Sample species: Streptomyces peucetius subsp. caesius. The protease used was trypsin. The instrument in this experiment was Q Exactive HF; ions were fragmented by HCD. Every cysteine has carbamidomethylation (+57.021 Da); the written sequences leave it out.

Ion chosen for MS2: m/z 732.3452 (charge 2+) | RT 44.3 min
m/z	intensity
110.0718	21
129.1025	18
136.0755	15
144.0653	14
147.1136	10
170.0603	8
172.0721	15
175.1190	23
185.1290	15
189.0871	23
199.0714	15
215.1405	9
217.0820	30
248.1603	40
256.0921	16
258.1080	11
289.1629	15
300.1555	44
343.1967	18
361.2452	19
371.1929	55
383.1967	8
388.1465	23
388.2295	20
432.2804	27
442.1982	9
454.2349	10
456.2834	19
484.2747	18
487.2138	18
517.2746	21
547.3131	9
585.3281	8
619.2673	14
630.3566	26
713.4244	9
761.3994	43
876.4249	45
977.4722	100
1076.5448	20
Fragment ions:
175.1190 → y1 +R
289.1629 → y2 +N
388.2295 → y3 +V
517.2746 → y4 +E
630.3566 → y5 +L
761.3994 → y6 +M
876.4249 → y7 +D
977.4722 → y8 +T
1076.5448 → y9 +V
217.0820 → b2 +DT
388.1465 → b4 +GN
487.2138 → b5 +V
199.0714 → b2-H2O
256.0921 → b3-H2O
189.0871 → a2
172.0721 → int. GN
Proposed sequence: DTGNVTDMLEVNR
Match probability: 99%
Formula: C58H98N18O24S | Error: +2.5 ppm | Explained intensity: 51% | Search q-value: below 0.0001 | Species: Streptomyces peucetius | Order not fixed by the main ion series: D1-T2, G3-N4